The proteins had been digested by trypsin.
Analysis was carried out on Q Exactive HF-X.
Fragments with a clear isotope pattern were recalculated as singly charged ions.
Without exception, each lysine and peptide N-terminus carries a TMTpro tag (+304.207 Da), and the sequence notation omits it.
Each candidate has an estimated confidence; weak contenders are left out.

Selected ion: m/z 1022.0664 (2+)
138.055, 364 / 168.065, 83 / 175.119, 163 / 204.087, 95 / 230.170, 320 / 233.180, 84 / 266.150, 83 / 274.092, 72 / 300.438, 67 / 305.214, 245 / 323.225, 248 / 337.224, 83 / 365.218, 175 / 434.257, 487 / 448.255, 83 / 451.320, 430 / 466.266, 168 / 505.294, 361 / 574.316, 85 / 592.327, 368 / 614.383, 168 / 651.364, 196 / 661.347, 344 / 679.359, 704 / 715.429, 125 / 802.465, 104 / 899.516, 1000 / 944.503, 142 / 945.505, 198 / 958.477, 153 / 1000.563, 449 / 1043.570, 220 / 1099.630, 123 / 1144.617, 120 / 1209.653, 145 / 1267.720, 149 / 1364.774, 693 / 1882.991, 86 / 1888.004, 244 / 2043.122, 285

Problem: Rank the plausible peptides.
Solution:
#1 EASSPPAVTPSTYK (confidence 0.99)

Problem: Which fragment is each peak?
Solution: 451.32 is y(1); 614.38 is y(2); 715.43 is y(3); 802.47 is y(4); 899.52 is y(5); 1000.56 is y(6); 1099.63 is y(7); 1267.72 is y(9); 1364.77 is y(10); 434.26 is b(1); 505.29 is b(2); 592.33 is b(3); 679.36 is b(4); 944.50 is b(7); 1043.57 is b(8); 1144.62 is b(9); 574.32 is b(3)-H2O; 661.35 is b(4)-H2O; 651.36 is a(4); 2043.12 is parent; 266.15 is internal PPA; 365.22 is internal PPAV; 466.27 is internal PPAVT; 305.21 is intact tag

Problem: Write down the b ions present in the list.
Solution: b1, b2, b3, b4, b7, b8 and b9.